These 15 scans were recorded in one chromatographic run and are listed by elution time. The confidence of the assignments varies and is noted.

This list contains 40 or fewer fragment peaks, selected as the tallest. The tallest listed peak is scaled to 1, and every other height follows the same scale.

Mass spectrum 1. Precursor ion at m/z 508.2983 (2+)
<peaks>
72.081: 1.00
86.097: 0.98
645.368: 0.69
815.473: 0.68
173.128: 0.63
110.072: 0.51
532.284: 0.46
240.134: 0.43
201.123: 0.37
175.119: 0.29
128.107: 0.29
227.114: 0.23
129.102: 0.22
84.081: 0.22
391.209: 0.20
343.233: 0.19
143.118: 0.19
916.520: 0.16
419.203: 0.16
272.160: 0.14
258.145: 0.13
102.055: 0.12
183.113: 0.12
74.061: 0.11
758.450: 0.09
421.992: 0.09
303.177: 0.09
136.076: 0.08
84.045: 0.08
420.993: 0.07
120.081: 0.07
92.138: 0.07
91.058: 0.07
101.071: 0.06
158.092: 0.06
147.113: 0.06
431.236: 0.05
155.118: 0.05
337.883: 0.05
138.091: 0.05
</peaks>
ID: LSAVNVERK - 0.40
Peak labels:
72.081	immonium V
84.045	immonium E-H2O
84.081	immonium K-NH3
86.097	immonium L/I
102.055	immonium E
129.102	y1-H2O
147.113	y1
173.128	a2
183.113	b2-H2O
201.123	b2
240.134	int. SAV-H2O
258.145	int. SAV
272.160	b3
645.368	y5
815.473	y7

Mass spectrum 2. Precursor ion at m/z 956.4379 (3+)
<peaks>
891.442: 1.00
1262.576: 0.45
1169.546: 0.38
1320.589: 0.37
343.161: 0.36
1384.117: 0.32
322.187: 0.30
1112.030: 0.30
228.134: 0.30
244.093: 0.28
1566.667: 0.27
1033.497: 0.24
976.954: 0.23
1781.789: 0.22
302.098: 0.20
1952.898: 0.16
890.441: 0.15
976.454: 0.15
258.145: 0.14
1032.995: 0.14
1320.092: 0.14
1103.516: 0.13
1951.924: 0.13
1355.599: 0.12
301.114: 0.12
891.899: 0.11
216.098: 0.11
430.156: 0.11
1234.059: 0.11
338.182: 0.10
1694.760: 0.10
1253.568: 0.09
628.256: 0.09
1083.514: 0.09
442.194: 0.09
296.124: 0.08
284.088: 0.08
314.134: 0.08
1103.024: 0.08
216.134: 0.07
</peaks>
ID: no reliable match

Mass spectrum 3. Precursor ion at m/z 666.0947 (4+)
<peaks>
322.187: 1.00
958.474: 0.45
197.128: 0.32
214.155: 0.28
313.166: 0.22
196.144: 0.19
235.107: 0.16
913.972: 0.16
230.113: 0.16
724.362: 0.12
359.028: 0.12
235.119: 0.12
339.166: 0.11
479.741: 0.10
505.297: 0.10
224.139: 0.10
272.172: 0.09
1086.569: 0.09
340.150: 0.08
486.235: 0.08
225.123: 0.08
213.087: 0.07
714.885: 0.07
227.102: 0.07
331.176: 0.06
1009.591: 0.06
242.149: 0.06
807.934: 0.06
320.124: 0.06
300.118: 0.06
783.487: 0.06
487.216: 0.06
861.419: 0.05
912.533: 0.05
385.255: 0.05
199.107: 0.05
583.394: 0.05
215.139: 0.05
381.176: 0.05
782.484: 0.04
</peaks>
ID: no confident match

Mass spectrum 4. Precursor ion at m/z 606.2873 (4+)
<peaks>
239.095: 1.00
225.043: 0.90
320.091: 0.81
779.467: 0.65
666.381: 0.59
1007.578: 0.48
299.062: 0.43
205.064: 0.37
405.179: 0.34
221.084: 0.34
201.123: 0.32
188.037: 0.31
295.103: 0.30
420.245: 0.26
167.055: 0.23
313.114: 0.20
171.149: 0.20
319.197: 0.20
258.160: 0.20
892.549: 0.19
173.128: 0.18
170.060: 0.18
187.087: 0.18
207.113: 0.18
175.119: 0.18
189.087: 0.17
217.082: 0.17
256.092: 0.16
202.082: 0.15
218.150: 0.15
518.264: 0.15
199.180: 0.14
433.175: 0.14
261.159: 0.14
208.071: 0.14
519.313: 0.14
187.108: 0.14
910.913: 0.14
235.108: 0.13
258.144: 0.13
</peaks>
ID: none found

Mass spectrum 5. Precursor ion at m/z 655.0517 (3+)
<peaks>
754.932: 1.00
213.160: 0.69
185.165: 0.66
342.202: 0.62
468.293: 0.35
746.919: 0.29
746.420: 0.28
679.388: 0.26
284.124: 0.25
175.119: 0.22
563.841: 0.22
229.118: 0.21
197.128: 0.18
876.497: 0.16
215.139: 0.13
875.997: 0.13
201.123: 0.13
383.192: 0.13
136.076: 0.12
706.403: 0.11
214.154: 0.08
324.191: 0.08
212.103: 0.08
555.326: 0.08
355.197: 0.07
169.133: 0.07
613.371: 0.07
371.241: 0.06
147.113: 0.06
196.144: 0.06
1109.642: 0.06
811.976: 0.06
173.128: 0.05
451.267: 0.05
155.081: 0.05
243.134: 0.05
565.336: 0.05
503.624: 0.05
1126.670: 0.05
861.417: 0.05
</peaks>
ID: unknown

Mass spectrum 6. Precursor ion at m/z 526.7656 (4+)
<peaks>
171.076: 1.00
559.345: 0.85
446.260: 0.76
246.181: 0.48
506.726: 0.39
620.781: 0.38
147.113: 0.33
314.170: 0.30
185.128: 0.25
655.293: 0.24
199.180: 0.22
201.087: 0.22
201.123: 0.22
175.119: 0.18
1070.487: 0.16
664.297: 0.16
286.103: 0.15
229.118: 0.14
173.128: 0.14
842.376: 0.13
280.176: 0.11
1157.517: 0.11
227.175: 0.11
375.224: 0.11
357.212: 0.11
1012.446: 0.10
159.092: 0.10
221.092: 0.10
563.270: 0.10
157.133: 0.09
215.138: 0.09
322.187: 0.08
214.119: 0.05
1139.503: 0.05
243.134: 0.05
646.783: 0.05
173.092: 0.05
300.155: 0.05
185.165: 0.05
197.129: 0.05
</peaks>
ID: no confident match

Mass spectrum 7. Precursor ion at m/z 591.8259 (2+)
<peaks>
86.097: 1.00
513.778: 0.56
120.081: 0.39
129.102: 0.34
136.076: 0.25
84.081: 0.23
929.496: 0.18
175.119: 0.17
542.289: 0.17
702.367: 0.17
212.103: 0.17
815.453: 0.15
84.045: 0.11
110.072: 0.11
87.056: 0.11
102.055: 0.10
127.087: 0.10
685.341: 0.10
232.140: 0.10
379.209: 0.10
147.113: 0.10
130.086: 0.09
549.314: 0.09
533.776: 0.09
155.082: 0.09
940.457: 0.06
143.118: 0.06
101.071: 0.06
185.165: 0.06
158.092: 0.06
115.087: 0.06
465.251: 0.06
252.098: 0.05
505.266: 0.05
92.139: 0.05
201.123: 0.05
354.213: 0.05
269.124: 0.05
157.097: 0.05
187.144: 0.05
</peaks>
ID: no confident match

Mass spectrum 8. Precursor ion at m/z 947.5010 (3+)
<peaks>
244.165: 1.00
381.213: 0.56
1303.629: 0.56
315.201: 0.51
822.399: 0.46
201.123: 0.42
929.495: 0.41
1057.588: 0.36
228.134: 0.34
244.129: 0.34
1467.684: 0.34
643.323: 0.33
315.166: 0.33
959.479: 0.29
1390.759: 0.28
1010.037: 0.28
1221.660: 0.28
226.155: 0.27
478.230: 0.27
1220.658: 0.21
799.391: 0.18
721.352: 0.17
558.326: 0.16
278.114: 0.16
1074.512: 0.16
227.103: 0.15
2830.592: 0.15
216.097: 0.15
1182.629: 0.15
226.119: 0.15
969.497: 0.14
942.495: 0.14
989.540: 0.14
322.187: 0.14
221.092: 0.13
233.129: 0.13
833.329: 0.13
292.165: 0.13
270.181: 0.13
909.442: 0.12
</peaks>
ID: unidentified

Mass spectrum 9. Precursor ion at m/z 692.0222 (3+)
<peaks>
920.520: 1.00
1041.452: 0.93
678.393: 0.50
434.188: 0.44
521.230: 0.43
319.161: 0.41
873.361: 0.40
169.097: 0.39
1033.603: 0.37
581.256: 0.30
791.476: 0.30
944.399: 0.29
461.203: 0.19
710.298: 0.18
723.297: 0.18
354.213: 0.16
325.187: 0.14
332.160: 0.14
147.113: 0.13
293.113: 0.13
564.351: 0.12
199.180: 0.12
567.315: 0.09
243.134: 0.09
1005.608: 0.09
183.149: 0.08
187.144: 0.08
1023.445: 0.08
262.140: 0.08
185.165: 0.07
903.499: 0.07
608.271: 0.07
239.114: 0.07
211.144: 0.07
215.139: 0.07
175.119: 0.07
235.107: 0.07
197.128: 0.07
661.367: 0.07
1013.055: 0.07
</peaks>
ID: unknown

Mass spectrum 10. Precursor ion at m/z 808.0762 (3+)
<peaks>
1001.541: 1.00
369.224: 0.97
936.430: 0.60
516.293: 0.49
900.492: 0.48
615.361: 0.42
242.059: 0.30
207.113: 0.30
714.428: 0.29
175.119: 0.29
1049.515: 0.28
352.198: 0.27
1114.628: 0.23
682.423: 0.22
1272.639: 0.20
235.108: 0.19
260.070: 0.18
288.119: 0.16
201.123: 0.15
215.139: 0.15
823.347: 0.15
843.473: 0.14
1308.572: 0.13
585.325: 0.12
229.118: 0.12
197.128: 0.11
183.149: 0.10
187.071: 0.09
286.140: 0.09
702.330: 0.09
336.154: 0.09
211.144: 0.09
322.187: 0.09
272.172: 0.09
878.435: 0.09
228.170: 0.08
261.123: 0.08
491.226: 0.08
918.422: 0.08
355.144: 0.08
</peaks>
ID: no confident match

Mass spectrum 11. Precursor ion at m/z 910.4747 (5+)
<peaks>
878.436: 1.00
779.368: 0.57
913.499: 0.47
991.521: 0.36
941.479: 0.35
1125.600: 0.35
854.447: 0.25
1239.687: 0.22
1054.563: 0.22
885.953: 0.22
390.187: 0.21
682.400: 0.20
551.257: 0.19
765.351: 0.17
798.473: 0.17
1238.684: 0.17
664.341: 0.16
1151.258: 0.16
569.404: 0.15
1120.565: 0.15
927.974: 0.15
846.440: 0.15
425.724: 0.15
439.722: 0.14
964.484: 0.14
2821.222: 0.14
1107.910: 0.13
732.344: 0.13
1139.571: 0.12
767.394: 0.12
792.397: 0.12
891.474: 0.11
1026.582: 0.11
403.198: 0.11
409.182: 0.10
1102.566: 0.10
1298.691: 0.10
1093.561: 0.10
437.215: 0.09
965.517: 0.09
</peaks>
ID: none found

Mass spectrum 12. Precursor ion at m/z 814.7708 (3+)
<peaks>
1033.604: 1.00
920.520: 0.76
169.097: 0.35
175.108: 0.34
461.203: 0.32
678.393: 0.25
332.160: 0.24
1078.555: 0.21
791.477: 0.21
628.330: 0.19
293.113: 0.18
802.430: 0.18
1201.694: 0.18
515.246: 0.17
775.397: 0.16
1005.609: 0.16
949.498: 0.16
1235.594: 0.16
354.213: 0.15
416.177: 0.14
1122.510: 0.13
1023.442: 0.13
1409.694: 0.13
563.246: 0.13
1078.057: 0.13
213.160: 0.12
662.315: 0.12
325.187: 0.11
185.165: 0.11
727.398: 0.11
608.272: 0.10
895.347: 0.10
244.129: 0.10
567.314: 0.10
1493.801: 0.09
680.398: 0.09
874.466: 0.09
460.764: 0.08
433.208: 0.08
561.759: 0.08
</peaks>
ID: none found

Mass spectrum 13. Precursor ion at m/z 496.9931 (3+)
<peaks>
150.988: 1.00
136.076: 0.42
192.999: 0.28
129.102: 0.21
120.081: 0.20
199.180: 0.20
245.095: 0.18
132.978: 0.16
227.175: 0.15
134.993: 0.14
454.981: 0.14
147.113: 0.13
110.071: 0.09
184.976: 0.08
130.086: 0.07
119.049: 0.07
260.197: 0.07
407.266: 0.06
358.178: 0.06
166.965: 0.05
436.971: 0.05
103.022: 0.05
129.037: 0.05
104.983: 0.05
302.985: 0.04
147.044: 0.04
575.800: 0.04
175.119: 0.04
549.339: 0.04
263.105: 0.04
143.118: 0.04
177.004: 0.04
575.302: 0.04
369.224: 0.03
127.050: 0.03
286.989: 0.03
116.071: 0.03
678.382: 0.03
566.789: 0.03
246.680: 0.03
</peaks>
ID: unidentified

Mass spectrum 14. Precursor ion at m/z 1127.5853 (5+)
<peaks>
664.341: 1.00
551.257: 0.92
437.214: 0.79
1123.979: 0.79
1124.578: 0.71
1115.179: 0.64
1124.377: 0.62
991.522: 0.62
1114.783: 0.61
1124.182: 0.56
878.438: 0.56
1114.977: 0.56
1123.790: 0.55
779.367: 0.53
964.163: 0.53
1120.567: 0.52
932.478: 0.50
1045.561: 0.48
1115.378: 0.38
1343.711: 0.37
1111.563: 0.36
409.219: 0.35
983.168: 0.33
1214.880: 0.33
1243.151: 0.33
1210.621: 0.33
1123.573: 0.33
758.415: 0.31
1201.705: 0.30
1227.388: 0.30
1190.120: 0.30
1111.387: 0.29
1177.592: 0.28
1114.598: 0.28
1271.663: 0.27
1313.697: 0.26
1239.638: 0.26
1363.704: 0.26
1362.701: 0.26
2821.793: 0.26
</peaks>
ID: not identified

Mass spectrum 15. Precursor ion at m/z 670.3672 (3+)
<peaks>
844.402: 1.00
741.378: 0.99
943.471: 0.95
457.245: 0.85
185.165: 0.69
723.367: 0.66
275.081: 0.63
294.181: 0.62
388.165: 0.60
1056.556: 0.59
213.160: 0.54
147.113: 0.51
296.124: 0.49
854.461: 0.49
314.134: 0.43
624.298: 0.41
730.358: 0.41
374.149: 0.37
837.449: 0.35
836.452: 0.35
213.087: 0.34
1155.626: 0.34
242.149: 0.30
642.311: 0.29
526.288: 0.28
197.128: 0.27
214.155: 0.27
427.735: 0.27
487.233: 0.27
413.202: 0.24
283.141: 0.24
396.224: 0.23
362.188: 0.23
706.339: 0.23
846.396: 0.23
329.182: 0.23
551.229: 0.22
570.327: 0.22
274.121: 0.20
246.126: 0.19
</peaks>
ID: none found

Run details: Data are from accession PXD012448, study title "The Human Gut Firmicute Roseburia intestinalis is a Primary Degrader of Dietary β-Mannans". The origin of the sample is Roseburia intestinalis L1-82. The study asks how the gut Firmicute Roseburia intestinalis degrades dietary β-mannans. Cultures grown on YCFA with glucose or acetylated galactoglucomannan (AcGGM) as sole carbon source were compared by label-free proteomics of gel-fractionated proteins. Experimental condition: strain: L1-82; genome: PRJNA30005; medium: YCFA with 0.5% acetylated galactoglucomannan; time: mid-exponential phase. The digestion used trypsin. The instrument in this experiment was Q Exactive; ions were fragmented by HCD.